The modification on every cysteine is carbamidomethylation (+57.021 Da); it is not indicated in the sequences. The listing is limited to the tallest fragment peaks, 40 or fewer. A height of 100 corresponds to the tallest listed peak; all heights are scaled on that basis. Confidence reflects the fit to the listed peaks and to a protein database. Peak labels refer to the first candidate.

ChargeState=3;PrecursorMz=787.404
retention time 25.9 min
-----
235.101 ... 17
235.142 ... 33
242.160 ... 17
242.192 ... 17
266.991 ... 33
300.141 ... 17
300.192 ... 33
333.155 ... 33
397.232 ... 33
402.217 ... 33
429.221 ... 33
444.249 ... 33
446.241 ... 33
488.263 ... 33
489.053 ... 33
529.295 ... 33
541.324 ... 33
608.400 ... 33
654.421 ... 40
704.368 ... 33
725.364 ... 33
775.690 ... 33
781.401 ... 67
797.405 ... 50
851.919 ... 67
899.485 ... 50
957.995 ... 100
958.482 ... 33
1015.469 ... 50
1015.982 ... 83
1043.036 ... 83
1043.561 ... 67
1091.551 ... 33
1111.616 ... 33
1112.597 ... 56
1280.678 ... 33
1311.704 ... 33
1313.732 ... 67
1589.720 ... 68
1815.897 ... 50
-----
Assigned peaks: 797.405: y6+, 1589.720: y14+, 851.919: y15++, 1815.897: y16+, 957.995: y17++, 1043.036: y19++, 333.155: b3+, 446.241: b4+, 429.221: b4-NH3+, 1043.561: b10-NH3+, 781.401: prec-H2O+++
Match: QFGLVILTTSAGIM(ox)DHEEARR (prob. 90%)
Backbone bonds with an ion: 7 of 20
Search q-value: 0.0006
Measured neutral mass: 2359.190 Da

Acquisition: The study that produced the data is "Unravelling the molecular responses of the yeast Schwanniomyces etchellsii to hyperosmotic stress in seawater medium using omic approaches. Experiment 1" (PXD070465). Experimental condition: organism: Schwanniomyces etchellsii; strain: CECT 11406; material: yeast cells. Digestion was done with trypsin. The spectra were recorded on TripleTOF 6600+.